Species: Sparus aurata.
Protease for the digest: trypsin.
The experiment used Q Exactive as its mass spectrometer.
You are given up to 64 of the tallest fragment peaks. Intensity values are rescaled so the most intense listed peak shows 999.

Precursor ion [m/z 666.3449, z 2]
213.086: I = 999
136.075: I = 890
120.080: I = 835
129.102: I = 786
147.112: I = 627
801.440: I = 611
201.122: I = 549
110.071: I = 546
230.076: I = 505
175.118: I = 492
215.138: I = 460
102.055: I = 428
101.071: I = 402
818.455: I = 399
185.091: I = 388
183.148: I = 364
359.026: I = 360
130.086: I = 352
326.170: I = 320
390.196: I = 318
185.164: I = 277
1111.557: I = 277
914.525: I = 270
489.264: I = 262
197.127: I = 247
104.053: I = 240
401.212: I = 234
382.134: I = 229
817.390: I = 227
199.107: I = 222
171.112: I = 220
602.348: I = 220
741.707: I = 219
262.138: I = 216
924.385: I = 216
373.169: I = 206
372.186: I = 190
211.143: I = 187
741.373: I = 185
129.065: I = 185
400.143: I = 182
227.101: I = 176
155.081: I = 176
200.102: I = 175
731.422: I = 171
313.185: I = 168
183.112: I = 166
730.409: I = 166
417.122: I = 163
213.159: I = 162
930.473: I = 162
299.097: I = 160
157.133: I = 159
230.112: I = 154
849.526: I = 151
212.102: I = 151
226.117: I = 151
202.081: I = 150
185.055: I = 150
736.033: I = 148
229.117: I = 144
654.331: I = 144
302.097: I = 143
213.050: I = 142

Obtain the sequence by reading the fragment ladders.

Precursor neutral mass is 1330.675 Da (m/z 666.3449, charge state 2+).

y ions, from the C-terminus, starting at water plus a proton (19.018):
y1 147.112: +128.094 = K
y2 262.138: +115.026 = D
y3 390.196: +128.058 = Q
y4 489.264: +99.068 = V
y5 602.348: +113.084 = L/I
y6 730.409: +128.061 = Q
y7 801.440: +71.031 = A
y8 914.525: +113.085 = L/I
Subtracting the last y ion from MH+: 417.16 = unidentified residues

From these steps alone: [gap 417.16]LAQLVQDK. L is written for L/I.

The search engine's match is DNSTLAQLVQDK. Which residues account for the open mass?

DNST weighs 417.150, for the gap of 417.16.
The peptide's calculated mass is 1330.673 Da.

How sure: 0.99
Fragment ions: y1 at 147.112 | y2 at 262.138 | y3 at 390.196 | y4 at 489.264 | y5 at 602.348 | y6 at 730.409 | y7 at 801.440 | y8 at 914.525 | b2 at 230.076 | y1-18 at 129.102 | y1-17 at 130.086 | y3-18 at 372.186 | y3-17 at 373.169 | b2-17 at 213.050 | b3-18 at 299.097 | b4-18 at 400.143 | a2 at 202.081 | internal-LAQ at 313.185 | imm(Q) at 101.071